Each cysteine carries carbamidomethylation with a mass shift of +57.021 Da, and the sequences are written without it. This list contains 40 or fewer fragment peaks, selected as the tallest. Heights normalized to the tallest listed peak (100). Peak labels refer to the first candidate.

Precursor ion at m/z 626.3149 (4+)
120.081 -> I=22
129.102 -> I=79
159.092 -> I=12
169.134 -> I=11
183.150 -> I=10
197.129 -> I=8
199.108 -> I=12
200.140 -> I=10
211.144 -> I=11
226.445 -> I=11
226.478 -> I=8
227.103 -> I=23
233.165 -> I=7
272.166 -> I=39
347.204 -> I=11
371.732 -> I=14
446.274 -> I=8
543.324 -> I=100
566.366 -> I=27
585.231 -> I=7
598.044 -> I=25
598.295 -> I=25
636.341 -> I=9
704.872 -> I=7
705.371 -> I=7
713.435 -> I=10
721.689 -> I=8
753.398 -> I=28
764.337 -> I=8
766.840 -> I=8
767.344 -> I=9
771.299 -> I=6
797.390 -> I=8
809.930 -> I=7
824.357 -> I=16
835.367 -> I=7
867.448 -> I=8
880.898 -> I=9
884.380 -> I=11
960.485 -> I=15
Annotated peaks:
| m/z | ion |
|---|---|
| 347.204 | y3 +ATR |
| 446.274 | y4 +V |
| 543.324 | y5 +P |
| 272.166 | y5²⁺ |
| 371.732 | y7²⁺ +AK |
| 636.341 | y11²⁺ |
| 704.872 | y12²⁺ +H |
| 753.398 | y13²⁺ +P |
| 809.930 | y14²⁺ +L |
| 867.448 | y15²⁺ +D |
| 960.485 | y17²⁺ +DA |
| 721.689 | y19³⁺ +GW |
| 598.044 | y21⁴⁺ +PE |
| 211.144 | b2 +LP |
| 884.380 | b8 |
| 766.840 | b13²⁺ |
| 880.898 | b15²⁺ +LD |
| 183.150 | a2 |
| 169.134 | int. PV-CO |
| 197.129 | int. PV |
| 199.108 | int. PE-CO |
| 200.140 | int. AK |
| 227.103 | int. PE |
| 585.231 | int. PEGWD |
| 764.337 | int. PHWDLD |
| 159.092 | W immonium |
| 598.295 | y21⁴⁺+i |
| 705.371 | y12²⁺+i |
| 767.344 | b13²⁺+i |
Interpretation: LPEGWDADLPHWDLDAKPVATR
ID confidence: 0.99
Alternative assignments: none
PTMs: none
Molecular formula: C114H168N30O34
Precursor mass error: -1.4 ppm
Intensity explained: 70%
Backbone bonds with an ion: 14 of 21
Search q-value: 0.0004
Precursor neutral mass: 2501.230 Da
Order taken from the database: G4-W5, D6-A7, W12-D13, L14-D15, A16-K17, A20-R22

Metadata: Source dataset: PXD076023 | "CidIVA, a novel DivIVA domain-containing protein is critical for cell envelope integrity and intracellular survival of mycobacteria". The study examines the function of DivIVA-domain proteins of Mycobacterium smegmatis, here the interaction partners of Msm5083 in lipid biogenesis. Anti-FLAG immunoprecipitates from a strain expressing 3XFLAG-tagged Msm5083 and from a control strain carrying the empty 3XFLAG vector, both grown 12 h, were compared in four biological replicates each. Sample conditions: organism: Mycobacterium smegmatis; material: cell lysate immunoprecipitate; treatment: anti-FLAG pull-down; time: 12 h growth. Digest: trypsin. Fragmentation was carried out by HCD, with orbitrap as the instrument.